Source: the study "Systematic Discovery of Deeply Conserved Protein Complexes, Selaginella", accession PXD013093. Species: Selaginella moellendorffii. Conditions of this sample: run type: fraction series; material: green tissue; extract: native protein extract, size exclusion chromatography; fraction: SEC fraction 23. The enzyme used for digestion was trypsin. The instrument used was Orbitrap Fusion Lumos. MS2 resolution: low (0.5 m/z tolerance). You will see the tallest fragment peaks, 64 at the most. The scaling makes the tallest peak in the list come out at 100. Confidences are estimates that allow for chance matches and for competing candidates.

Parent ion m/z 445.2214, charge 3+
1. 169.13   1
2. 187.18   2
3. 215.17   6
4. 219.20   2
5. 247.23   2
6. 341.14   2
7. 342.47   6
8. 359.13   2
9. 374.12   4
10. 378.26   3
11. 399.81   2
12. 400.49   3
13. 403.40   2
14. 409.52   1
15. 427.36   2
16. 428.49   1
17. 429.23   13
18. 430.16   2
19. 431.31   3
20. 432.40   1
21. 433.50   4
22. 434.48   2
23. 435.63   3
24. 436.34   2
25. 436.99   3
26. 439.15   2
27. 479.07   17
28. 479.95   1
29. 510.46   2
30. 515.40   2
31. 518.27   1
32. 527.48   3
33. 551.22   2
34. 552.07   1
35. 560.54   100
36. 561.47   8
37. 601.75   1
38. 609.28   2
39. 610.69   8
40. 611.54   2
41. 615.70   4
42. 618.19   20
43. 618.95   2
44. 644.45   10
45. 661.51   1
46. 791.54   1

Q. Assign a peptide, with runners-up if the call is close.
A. VDYASDRPSAPR [0.99]

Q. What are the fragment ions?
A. y10++ 560.54 | y11++ 618.19 | y9++ 479.07 | y6++ 342.47 | b2 215.17 | y10+++ 374.12 | b4-H2O 431.31 | y5 527.48 | b3 378.26 | b4-H2O isotope 432.40

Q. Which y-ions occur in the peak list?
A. y5, y6, y9, y10 and y11.

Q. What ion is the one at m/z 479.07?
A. The signal at m/z 479.07 corresponds to y9++, namely the last 9 residues (ASDRPSAPR), charge 2+.

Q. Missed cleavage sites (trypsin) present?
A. No missed cleavages.

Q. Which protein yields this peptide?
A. RRM domain-containing protein (SELMODRAFT_140819, D8QSR9), residues 83 to 94; it is shared, with other genes numbering 1.